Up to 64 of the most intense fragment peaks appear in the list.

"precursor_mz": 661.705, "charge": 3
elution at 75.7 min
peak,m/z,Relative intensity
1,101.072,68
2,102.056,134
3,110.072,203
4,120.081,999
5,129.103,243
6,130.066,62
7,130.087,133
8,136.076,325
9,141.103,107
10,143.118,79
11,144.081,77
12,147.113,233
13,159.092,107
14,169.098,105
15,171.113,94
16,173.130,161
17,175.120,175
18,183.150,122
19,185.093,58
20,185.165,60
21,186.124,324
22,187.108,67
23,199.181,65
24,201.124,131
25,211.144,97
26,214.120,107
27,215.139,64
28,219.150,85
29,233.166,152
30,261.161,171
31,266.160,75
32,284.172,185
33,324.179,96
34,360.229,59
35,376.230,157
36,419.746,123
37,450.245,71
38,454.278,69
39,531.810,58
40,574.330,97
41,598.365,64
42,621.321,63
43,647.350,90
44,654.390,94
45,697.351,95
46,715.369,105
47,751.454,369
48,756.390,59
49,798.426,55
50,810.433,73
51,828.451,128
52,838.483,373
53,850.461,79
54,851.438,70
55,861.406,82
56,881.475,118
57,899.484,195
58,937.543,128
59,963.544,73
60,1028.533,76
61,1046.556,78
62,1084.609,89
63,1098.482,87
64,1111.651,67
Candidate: TPLSTGGTLAFVSPSLAVHK (0.98)
Modifications: none | Calculated mass: 1982.0837 Da | Cleavages seen: 10 of 19 | Source protein: Transcriptional repressor p66-alpha (GATAD2A, Q86YP4) | Location: 586-605 | Species: Homo sapiens | Measured neutral mass: 1982.093 Da | Residues whose order the peaks leave open: T1-T8, S15-L16, A17-V18
Identified fragments: 147.113 -> y1, 284.172 -> y2, 454.278 -> y4, 654.390 -> y6, 751.454 -> y7, 376.230 -> y7++, 838.483 -> y8, 419.746 -> y8++, 937.543 -> y9, 1084.609 -> y10, 715.369 -> b8, 828.451 -> b9, 899.484 -> b10, 1046.556 -> b11, 129.103 -> y1-H2O, 130.087 -> y1-NH3, 266.160 -> y2-H2O, 697.351 -> b8-H2O, 810.433 -> b9-H2O, 881.475 -> b10-H2O, 1028.533 -> b11-H2O, 171.113 -> a2, 169.098 -> int VS-H2O, 173.130 -> int LS-CO, 183.150 -> int PL-CO, 185.093 -> int SP, 187.108 -> int VS, 201.124 -> int LS, 211.144 -> int PL, 215.139 -> int TL, 110.072 -> immonium H, 120.081 -> immonium F

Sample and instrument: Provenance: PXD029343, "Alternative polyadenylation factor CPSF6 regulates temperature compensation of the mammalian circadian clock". Organism(s): Homo sapiens. Conditions of this sample: strain: U-2 OS; material: cells. Proteins were proteolysed with trypsin. Run on Q Exactive HF, fragmented with HCD.